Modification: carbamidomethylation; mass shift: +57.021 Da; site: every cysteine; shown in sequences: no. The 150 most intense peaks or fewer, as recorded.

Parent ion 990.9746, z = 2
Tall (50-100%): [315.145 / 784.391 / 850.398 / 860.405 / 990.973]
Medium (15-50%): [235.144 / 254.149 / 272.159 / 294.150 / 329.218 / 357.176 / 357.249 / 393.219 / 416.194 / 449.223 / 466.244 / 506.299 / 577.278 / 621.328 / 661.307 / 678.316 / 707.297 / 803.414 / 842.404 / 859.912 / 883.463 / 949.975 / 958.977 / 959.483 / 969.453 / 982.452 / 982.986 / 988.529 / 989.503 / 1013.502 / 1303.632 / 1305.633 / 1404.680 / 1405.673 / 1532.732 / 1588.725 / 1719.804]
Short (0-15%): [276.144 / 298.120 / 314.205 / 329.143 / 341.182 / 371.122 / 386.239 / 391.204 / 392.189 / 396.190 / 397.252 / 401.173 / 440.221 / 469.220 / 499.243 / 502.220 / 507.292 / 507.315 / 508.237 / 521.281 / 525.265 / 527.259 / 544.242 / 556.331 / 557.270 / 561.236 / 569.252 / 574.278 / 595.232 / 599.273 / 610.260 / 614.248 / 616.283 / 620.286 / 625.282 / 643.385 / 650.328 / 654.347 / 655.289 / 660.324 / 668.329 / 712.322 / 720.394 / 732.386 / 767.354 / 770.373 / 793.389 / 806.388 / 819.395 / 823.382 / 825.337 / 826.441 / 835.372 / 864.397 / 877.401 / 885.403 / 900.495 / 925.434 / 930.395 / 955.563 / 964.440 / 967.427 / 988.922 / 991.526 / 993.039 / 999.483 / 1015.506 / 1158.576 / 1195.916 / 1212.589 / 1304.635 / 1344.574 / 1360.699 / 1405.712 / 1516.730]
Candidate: YVWQTYQEVYDIVM(ox)K
Est. probability: 99%
Modified residues: oxidation on M14 | Theoretical neutral mass: 1979.9339 Da | Mass error: +0.4 ppm | Backbone bonds with an ion: 11 of 14 | Observed mass: 1979.935 Da | Residues whose order the peaks leave open: Y1-V2, Y6-Q7, M14-K15
Fragment matches: 990.973 p²⁺, 784.391 y6, 1404.680 y11, 393.219 y3, 577.278 b4, 621.328 y5, 1405.673 y11 iso1, 883.463 y7, 235.144 a2, 661.307 b5-NH3, 506.299 y4, 678.316 b5, 859.912 y13²⁺, 1532.732 y12, 969.453 b7, 329.218 y3-CH4SO, 449.223 b3, 959.483 p-CH4SO²⁺ iso1, 958.977 p-CH4SO²⁺, 357.176 internal-QEV, 1303.632 y10, 416.194 internal-WQT, 294.150 y2, 982.452 p-NH3²⁺, 1305.633 y10 iso2, 1588.725 b12, 823.382 b6-H2O, 660.324 b5-H2O, 650.328 a5, 1304.635 y10 iso1, 720.394 y6-CH4SO, 767.354 y6-NH3

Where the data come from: Sample source (organism): Arabidopsis thaliana. Conditions of this sample: extract: IgG bead affinity purification, in-gel tryptic digest. The proteins were cleaved with trypsin. The mass spectrometer was maXis.